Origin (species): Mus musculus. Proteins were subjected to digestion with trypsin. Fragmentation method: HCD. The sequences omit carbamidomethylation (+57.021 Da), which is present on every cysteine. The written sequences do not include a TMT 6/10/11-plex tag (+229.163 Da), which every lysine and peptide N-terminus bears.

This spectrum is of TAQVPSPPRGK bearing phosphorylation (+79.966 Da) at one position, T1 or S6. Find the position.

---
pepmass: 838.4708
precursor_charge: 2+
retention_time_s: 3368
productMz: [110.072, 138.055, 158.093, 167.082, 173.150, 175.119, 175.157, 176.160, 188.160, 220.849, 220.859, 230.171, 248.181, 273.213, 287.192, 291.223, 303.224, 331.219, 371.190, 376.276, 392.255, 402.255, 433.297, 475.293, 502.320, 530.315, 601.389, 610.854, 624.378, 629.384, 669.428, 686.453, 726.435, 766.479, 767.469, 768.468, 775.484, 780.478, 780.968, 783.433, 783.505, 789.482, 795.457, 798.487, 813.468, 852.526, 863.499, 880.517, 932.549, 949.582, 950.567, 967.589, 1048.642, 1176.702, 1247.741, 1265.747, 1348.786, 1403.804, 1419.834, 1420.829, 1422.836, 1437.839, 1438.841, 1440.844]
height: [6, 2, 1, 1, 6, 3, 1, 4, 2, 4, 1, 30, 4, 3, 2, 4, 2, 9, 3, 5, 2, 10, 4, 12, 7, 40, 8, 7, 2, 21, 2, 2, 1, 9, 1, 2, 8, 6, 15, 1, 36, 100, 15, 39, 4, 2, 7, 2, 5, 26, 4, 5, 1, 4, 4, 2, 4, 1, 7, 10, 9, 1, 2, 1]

Modified at S6: TAQVPS(ph)PPRGK. ion(s): b2 at 402.255, b3 at 530.315 and b4 at 629.384 | fits: S6 | does not fit: T1.

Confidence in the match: confident, 99%
Marked peaks:
* 789.482 = p-H3PO4²⁺
* 530.315 = b3
* 783.505 = y5
* 230.171 = intact tag
* 949.582 = y7-H3PO4
* 629.384 = b4
* 795.457 = b6-H3PO4
* 475.293 = y7-H3PO4²⁺
* 402.255 = b2
* 331.219 = b1
* 766.479 = y5-NH3
* 601.389 = a4
* 502.320 = a3
* 376.276 = y1
* 1247.741 = y10-H3PO4
* 433.297 = y2
* 1176.702 = y9-H3PO4
* 392.255 = y5²⁺
* 303.224 = a1
* 624.378 = y10-H3PO4²⁺
* 669.428 = y4-NH3
* 852.526 = y6-H3PO4
* 686.453 = y4
* 726.435 = b5
* 1048.642 = y8-H3PO4